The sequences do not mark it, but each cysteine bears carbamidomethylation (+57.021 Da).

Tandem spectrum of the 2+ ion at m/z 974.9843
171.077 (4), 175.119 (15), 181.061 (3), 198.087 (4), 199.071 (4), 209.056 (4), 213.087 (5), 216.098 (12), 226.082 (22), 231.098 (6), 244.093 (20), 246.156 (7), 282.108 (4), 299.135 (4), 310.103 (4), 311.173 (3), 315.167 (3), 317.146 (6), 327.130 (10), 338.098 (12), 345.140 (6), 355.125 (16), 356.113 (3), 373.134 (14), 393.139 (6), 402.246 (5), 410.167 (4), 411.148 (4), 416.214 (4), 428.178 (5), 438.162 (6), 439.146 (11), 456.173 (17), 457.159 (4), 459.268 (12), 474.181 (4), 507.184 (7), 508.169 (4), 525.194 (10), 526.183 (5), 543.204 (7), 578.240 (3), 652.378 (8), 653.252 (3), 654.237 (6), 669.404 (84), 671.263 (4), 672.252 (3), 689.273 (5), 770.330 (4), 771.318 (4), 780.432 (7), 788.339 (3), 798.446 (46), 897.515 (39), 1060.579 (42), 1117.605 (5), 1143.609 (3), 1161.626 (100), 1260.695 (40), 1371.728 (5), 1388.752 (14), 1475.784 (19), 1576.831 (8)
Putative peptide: ENETSQVTYVEPLGGVAR (confidence 99%)
Chemical formula: C83H133N23O31; Error: +0.1 ppm; Matched intensity: 83%; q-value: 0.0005
Assignments: 175.119 -> y1; 213.087 -> int. ET-H2O; 216.098 -> a2; 226.082 -> b2-H2O; 231.098 -> int. ET; 244.093 -> b2; 246.156 -> y2; 299.135 -> int. TSQ-H2O; 315.167 -> int. SQV; 317.146 -> int. TSQ; 345.140 -> a3; 355.125 -> b3-H2O; 356.113 -> b3-NH3; 373.134 -> b3; 402.246 -> y4; 416.214 -> int. TSQV; 456.173 -> b4-H2O; 457.159 -> b4-NH3; 459.268 -> y5; 474.181 -> b4; 543.204 -> b5-H2O; 652.378 -> y7-NH3; 669.404 -> y7; 671.263 -> b6-H2O; 672.252 -> b6-NH3; 689.273 -> b6; 770.330 -> b7-H2O; 771.318 -> b7-NH3; 780.432 -> y8-H2O; 788.339 -> b7; 798.446 -> y8; 897.515 -> y9; 1060.579 -> y10; 1143.609 -> y11-H2O; 1161.626 -> y11; 1260.695 -> y12; 1371.728 -> y13-NH3; 1388.752 -> y13; 1475.784 -> y14; 1576.831 -> y15

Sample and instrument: Organisms in this study: Spodoptera frugiperda and Trichoplusia ni. Recorded for this sample: strain: Sf21; material: cells; extract: tryptic peptides, high pH reversed-phase prefractionated; method: MaxQuant Andromeda peak list, HCD FTMS. Protease for the digest: trypsin. Peaks come from MaxQuant's processed lists, in which most multiply charged fragments are given as 1+.